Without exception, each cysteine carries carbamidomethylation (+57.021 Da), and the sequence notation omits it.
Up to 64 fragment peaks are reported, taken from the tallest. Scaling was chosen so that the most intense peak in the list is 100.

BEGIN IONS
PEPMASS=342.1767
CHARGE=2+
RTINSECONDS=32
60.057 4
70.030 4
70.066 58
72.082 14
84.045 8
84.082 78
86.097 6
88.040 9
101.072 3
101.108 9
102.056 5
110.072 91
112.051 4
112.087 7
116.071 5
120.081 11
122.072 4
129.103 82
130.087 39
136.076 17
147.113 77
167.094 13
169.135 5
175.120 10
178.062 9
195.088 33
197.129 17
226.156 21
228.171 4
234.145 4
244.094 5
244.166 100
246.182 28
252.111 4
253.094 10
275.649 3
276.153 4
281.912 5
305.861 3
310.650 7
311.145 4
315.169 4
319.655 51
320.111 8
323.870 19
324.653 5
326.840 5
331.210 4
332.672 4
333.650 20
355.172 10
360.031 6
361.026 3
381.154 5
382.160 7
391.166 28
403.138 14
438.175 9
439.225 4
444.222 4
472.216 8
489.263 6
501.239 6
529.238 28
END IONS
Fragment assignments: y1 +K (147.113), y2 +V (246.182), y5 +GAD (489.263), b2 +GH (195.088), b3 +G (252.111), b5 +AD (438.175), y1-18 (129.103), y1-17 (130.087), y2-18 (228.171), a2 (167.094), internal-GAD (244.094), internal-HGAD (381.154), V immonium (72.082), K-17 immonium (84.082), D immonium (88.040), K immonium (101.108), H immonium (110.072)
Peptide call: GHGADVK (fairly high, 85%)
Precursor error: -1.4 ppm | Intensity explained: 47% | Protein match: pre-mRNA 3' end processing protein WDR33 (WDR33, Q9C0J8) | Species: Homo sapiens | Precursor neutral mass: 682.339 Da | Residues whose order the peaks leave open: G1-H2, A4-D5

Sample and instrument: The biological source of the sample is Homo sapiens. Experimental condition: time: 1 h; method: label-free. Enzymatic digestion was performed using trypsin. Fragmentation used: HCD.